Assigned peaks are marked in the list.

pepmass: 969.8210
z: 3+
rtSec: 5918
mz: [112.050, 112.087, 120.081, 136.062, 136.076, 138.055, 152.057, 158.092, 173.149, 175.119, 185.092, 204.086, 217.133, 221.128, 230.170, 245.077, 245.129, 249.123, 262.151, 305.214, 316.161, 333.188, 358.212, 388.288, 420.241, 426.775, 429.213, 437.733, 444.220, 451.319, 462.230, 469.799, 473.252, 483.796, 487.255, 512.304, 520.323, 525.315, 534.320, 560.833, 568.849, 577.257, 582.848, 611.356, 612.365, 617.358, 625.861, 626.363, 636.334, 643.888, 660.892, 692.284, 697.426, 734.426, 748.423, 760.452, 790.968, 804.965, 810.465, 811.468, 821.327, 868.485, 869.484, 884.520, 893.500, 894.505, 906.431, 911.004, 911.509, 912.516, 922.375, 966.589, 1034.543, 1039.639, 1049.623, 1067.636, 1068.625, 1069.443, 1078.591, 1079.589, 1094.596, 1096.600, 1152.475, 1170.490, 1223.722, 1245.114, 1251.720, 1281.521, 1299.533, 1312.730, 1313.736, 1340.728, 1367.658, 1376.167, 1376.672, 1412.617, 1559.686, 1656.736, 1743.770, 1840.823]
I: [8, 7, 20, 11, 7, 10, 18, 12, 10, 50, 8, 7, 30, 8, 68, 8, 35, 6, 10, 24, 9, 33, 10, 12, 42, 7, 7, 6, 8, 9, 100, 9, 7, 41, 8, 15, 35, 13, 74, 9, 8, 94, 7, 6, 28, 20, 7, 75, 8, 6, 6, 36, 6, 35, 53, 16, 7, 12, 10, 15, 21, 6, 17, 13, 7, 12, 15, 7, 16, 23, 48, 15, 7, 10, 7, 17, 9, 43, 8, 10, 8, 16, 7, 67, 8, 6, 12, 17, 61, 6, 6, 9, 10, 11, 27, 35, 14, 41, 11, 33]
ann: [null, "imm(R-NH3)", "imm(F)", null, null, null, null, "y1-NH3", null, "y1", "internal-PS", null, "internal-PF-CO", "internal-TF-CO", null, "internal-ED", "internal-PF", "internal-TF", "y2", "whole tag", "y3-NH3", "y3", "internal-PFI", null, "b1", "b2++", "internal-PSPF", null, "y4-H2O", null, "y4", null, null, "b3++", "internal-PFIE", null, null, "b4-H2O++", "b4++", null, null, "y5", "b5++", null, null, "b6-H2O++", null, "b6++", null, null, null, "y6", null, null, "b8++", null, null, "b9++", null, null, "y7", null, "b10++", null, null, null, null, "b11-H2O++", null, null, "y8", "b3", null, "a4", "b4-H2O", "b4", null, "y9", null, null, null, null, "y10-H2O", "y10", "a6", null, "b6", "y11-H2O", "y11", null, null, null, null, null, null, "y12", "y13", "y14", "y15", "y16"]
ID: (tmtpro)-DK(tmtpro)NTPSPFIETFTEDDEASR
Chance of being right: 0.99
Runners-up: none close
PTMs: a TMTpro tag on the N-terminus and a TMTpro tag on K2
Monoisotopic mass: 2906.4431 Da
Share of listed intensity explained: 69%
Bonds covered: 19 of 19
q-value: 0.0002
Species: Homo sapiens
Stretches of unproven order: none

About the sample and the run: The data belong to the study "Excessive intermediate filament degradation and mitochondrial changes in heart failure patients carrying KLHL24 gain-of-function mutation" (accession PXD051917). The sample comes from Homo sapiens. Proteins were subjected to digestion with trypsin. Mass spectrometer: Orbitrap Exploris 480. Fragmentation method: HCD.